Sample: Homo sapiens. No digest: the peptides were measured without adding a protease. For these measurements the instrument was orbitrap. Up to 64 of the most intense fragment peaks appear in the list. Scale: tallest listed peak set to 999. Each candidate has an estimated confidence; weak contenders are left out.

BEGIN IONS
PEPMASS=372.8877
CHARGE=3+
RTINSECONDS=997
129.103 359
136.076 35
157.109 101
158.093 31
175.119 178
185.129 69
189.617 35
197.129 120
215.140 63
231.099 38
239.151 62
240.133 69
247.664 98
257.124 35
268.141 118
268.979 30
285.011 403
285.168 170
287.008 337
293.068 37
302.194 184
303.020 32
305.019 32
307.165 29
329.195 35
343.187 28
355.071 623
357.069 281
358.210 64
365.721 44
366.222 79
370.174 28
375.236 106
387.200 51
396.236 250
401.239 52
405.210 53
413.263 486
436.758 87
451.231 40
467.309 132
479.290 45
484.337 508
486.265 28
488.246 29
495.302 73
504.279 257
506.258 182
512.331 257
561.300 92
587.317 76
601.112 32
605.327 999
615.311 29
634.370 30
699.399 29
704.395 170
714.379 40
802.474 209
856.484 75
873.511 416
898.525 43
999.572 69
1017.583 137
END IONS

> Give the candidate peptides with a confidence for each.
RQKVTERTV
Confidence in the match: almost certain

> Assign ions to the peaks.
247.664 b4-18^2+
268.141 b2-17
285.168 b2
358.210 y3-17
375.236 y3
387.200 int. TER
396.236 b3-17
413.263 b3
484.337 a4
486.265 y4-18
488.246 int. TERT
495.302 b4-17
504.279 y4
512.331 b4
587.317 y5-18
605.327 y5
704.395 y6
898.525 b7
999.572 b8

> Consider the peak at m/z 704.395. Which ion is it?
Assignment for m/z 704.395: y6, i.e. the last 6 residues (VTERTV), charge 1+.

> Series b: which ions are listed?
b2, b3, b4, b7 and b8.

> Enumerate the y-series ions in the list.
y3, y4, y5 and y6.

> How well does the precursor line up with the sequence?
Since the calculated m/z is 372.8876, the error works out to +0.1 ppm.